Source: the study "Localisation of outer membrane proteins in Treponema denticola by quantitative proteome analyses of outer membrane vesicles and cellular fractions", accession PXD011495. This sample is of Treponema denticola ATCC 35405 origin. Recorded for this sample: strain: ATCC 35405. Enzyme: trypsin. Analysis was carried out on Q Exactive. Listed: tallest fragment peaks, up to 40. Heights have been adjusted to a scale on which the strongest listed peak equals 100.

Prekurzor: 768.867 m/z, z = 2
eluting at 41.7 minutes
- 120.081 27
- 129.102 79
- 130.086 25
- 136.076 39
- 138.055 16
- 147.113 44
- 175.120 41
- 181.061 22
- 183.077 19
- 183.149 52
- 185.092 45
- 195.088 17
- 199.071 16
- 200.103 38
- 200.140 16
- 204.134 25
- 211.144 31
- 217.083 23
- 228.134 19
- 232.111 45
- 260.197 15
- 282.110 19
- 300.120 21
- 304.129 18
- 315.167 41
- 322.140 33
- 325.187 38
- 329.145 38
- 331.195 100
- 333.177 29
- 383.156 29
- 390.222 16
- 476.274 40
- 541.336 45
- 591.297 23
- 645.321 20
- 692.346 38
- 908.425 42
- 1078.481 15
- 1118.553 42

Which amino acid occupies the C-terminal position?
K = lysine.

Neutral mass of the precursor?
M = (m/z − 1.00728) × 2 = 1535.719 Da.

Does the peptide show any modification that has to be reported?
Yes. The peptide carries the following: deamidation on N10.

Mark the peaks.
147.11 -> y1, 260.20 -> y2, 476.27 -> y4, 591.30 -> y5, 692.35 -> y6, 908.43 -> y8, 1118.55 -> y10, 217.08 -> b2, 129.10 -> y1-H2O, 130.09 -> y1-NH3, 199.07 -> b2-H2O, 300.12 -> b3-H2O

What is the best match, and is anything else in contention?
ESTTPITDTN[+0.9840]SEIK
Conf.: firm
Also possible: none found

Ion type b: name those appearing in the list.
b2.

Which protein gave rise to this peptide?
Conserved domain protein (TDE_1615, Q73M94), residues 120 to 133.